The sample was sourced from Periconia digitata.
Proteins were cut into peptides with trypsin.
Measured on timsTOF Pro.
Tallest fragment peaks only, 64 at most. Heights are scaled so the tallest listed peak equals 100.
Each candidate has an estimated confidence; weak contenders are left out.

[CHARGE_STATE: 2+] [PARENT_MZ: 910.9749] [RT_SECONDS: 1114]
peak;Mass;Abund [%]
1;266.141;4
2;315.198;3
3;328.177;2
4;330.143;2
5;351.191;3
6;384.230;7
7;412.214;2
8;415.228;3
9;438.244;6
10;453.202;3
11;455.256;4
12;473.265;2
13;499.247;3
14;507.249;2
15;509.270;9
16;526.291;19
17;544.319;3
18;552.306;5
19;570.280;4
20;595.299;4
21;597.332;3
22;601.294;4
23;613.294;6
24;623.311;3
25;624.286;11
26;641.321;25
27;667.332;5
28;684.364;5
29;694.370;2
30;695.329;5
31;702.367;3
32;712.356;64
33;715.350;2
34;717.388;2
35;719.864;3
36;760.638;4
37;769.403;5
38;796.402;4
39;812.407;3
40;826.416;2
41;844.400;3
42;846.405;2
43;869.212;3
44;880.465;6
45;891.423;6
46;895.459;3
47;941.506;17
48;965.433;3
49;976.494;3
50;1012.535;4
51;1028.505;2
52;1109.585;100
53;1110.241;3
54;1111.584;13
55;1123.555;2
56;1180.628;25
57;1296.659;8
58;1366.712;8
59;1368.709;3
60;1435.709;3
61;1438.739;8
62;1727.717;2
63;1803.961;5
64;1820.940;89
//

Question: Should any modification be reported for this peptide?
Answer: No, none to report.

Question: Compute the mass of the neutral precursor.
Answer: From (m/z − 1.00728) × 2 we get 1819.935 Da.

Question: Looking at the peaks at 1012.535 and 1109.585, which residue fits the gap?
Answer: Observed difference: 97.050. Matching residue: proline (P). Residue mass: 97.053.

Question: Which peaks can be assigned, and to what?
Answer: 315.198 [y3]; 473.265 [y5]; 544.319 [y6]; 702.367 [y8]; 941.506 [y11]; 1012.535 [y12]; 1109.585 [y13]; 1180.628 [y14]; 1366.712 [y16]; 384.230 [b4]; 455.256 [b5]; 526.291 [b6]; 641.321 [b7]; 712.356 [b8]; 880.465 [b10]; 1435.709 [b17]; 597.332 [y7-H2O]; 684.364 [y8-H2O]; 509.270 [b6-NH3]; 623.311 [b7-H2O]; 624.286 [b7-NH3]; 695.329 [b8-NH3]; 1820.940 [precursor]

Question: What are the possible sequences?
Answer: ANVVAADAPAPAASAASAPAK
Probability correct: 0.99

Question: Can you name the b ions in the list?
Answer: b4, b5, b6, b7, b8, b10 and b17.